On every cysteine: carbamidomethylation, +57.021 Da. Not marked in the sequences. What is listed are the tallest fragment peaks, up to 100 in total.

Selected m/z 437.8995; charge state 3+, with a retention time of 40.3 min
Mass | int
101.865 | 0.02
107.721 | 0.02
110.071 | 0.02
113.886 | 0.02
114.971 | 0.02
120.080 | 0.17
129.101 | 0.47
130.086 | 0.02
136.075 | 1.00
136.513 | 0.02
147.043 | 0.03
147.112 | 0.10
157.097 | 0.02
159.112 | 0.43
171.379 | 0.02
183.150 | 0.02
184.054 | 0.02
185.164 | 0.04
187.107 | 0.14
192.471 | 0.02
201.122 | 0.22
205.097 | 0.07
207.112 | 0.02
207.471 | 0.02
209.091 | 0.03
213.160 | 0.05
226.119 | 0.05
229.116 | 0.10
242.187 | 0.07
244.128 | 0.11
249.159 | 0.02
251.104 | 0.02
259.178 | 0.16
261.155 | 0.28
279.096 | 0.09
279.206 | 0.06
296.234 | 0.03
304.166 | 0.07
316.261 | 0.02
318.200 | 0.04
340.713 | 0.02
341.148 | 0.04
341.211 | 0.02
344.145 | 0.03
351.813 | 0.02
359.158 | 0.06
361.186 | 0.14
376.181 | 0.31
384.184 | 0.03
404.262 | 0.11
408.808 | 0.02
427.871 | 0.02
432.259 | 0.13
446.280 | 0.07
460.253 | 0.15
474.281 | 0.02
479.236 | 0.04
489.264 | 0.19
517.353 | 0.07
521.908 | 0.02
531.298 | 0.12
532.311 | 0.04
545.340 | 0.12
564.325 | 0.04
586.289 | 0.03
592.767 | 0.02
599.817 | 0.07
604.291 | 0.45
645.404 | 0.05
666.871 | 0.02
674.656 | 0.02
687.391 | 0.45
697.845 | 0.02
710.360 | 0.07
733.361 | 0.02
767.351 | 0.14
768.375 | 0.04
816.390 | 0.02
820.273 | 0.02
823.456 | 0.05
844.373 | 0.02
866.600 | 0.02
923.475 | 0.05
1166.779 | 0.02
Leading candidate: LKFGVYDIDNK 99%
PTMs: none
Molecular formula: C61H94N14O18
Calculated mass: 1310.6871 Da
Intensity explained: 60%
From protein: Copine-3 (CPNE3, O75131)
Protein positions: 75-85
What each peak is:
| m/z | ion |
|---|---|
| 136.075 | Imm-Y |
| 129.101 | y1-H2O |
| 604.291 | y5 |
| 376.181 | y3 |
| 261.155 | y2 |
| 201.122 | DI-CO internal |
| 489.264 | y4 |
| 120.080 | Imm-F |
| 460.253 | b8-NH3^2 |
| 767.351 | y6 |
| 432.259 | KFGV internal |
| 545.340 | b5 |
| 244.128 | y2-NH3 |
| 147.112 | y1 |
| 229.116 | DI internal |
| 279.096 | YD internal |
| 304.166 | FGV internal |
| 599.817 | y10^2 |
| 205.097 | FG internal |
| 242.187 | b2 |
| 446.280 | b4 |
| 359.158 | y3-NH3 |
| 384.184 | y6^2 |
| 344.145 | DID internal |
| 586.289 | y5-H2O |
| 251.104 | YD-CO internal |
| 157.097 | GV internal |
| 130.086 | y1-NH3 |

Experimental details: Sample source (organism): Homo sapiens. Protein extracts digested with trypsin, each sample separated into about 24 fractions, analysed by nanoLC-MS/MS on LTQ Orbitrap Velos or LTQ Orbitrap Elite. Protease for the digest: trypsin. How were the ions fragmented? By HCD.